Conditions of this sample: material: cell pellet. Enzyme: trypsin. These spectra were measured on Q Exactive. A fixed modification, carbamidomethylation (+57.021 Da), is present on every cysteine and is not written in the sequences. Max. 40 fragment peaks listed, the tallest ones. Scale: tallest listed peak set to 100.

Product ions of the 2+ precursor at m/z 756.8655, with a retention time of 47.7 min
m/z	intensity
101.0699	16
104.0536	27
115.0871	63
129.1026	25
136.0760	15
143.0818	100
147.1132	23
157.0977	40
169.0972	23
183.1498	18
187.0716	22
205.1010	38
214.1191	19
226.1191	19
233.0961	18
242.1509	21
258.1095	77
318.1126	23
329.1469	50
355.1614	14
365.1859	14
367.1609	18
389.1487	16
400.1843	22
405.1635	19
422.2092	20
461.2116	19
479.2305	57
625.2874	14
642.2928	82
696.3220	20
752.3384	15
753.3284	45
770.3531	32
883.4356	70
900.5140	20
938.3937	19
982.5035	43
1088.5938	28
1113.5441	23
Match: AAADAMVIQYGGSMK
Reliability: very strong, 99%
PTMs: none; Molecular formula: C64H105N17O21S2; Intensity explained: 74%; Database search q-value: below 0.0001; Protein match: Triosephosphate isomerase (tpiA, A0AA87TG34); Observed mass: 1511.716 Da; Stretches of unproven order: S13-M14
Ions assigned: 143.0818 b2, 642.2928 y6, 258.1095 internal AAD, 883.4356 y8, 115.0871 a2, 479.2305 y5, 329.1469 b4, 753.3284 y7-NH3, 982.5035 y9, 770.3531 y7, 104.0536 immonium M, 129.1026 y1-H2O, 147.1132 y1, 1113.5441 y10, 318.1126 internal DAM, 187.0716 internal AD, 400.1843 b5, 242.1509 internal IQ, 422.2092 y4, 214.1191 b3, 101.0699 immonium Q, 389.1487 internal ADAM, 752.3384 y7-H2O, 136.0760 immonium Y, 365.1859 y3